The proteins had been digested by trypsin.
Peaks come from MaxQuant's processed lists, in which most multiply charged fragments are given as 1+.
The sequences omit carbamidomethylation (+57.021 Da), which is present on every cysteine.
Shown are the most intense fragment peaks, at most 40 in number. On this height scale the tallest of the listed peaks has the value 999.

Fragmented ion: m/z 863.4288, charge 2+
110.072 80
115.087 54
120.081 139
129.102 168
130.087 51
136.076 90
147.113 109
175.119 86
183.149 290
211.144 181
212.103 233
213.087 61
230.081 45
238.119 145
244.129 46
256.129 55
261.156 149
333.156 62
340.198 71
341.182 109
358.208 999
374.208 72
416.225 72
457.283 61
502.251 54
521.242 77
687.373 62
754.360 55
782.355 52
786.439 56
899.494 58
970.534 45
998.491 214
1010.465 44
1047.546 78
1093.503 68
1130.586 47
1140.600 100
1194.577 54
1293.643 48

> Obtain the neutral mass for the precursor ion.
M = (m/z − 1.00728) × 2 = 1724.843 Da.

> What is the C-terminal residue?
Lysine [K].

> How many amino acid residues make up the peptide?
The peptide is 15 residues long.

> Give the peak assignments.
147.113 (y1 +K); 261.156 (y2 +N); 358.208 (y3 +P); 687.373 (y6 +ETV); 786.439 (y7 +V); 1047.546 (y9 +NF); 1194.577 (y10 +M[+15.9949]); 256.129 (b3 +GTP); 129.102 (y1-H2O); 130.087 (y1-NH3); 244.129 (y2-NH3); 340.198 (y3-H2O); 341.182 (y3-NH3); 1130.586 (y10-CH4SO); 1293.643 (y11-CH4SO); 238.119 (b3-H2O); 183.149 (PL-CO internal); 211.144 (PL internal); 212.103 (PN internal); 374.208 (PLY internal); 521.242 (PLYM[+15.9949] internal); 782.355 (PLYM[+15.9949]NF internal); 120.081 (immonium F); 136.076 (immonium Y)

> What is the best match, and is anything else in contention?
GTPLYM[+15.9949]NFVETVPNK
Probability correct: 0.99

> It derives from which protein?
Alkylated DNA repair protein alkB homolog 8 (LOC118263392, A0A9R0F4A7, Spodoptera frugiperda), residues 102 to 116.